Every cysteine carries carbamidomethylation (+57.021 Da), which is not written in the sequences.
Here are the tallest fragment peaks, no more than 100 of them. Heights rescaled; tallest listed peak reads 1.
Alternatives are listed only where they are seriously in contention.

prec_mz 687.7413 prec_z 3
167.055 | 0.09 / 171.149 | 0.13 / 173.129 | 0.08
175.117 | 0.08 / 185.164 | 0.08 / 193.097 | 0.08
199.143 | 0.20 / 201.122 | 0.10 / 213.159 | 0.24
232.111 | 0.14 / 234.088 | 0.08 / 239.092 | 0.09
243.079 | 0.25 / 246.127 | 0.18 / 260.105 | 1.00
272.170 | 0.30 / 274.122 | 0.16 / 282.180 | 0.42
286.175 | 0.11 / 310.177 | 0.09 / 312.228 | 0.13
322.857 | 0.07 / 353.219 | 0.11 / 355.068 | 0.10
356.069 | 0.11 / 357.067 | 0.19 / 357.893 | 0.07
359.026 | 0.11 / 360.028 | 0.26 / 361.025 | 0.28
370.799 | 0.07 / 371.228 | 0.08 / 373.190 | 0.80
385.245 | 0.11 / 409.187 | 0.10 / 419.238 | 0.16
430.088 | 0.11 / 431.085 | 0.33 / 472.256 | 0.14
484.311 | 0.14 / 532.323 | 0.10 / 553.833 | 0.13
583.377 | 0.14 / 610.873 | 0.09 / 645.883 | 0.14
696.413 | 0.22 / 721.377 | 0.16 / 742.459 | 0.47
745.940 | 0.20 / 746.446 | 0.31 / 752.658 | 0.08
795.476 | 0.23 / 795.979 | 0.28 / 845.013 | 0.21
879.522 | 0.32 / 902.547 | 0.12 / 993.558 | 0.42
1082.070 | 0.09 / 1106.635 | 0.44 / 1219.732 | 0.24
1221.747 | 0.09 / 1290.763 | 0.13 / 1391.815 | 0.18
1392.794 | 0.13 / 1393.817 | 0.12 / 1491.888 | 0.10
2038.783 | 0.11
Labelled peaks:
- y1, 175.117
- y2, 272.170
- y3, 419.238
- y4, 532.323
- y6, 742.459
- y7, 879.522
- y8, 993.558
- y9, 1106.635
- y9(2+), 553.833
- y10, 1219.732
- y11, 1290.763
- y11(2+), 645.883
- y12, 1391.815
- y12(2+), 696.413
- y13(2+), 745.940
- y14(2+), 795.476
- y15(2+), 845.013
- b2, 260.105
- b3, 373.190
- b4, 472.256
- a2, 232.111
- int. VV-28, 171.149
- int. VT-28, 173.129
- int. LV-28, 185.164
- int. VV, 199.143
- int. VT, 201.122
- int. LV, 213.159
- int. CL-28, 246.127
- int. CL, 274.122
- int. TAI, 286.175
- int. LVV, 312.228
- int. VVTA, 371.228
- int. VTAI, 385.245
- y13(2+) iso1, 746.446
- y14(2+) iso1, 795.979
Proposed sequence: VCLVVVTAIINHPLLFPR
Confidence: 0.99
Molecular formula: C97H161N25O22S
Calculated mass: 2060.1969 Da
Share of listed intensity explained: 65%
Organism: Homo sapiens
Stretches of unproven order: V1-C2, P13-L14

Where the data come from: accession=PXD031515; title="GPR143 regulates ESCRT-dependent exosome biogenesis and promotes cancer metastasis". Sampled organism(s): Homo sapiens. Analysis was carried out on Q Exactive.